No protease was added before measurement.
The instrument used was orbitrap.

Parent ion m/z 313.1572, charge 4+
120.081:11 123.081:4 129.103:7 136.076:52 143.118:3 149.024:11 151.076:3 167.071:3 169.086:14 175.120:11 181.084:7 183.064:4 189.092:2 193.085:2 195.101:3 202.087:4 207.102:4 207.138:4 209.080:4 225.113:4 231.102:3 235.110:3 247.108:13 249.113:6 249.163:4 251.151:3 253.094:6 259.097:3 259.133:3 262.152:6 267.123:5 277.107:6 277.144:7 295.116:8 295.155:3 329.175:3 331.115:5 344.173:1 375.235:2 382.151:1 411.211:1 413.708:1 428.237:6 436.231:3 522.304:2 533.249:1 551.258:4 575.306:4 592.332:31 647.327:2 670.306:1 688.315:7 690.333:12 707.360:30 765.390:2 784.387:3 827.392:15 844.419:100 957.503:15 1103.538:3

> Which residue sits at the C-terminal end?
Arginine (R)

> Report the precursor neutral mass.
1248.600 Da; that is (m/z − 1.00728) times 4.

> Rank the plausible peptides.
EYIHDFNRR
Conf.: 0.99

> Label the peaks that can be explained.
y6 844.419
imm. Y 136.076
y4 592.332
y5 707.360
y7 957.503
y6-NH3 827.392
y5-NH3 690.333
y1 175.120
imm. F 120.081
y3-NH3 428.237
int. HD 253.094
y4-NH3 575.306
y8-NH3 1103.538
int. IH 251.151
int. DFNR 533.249
y6-H2O^2 413.708

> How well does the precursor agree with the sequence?
The computed m/z is 313.1573; the error is therefore -0.2 ppm.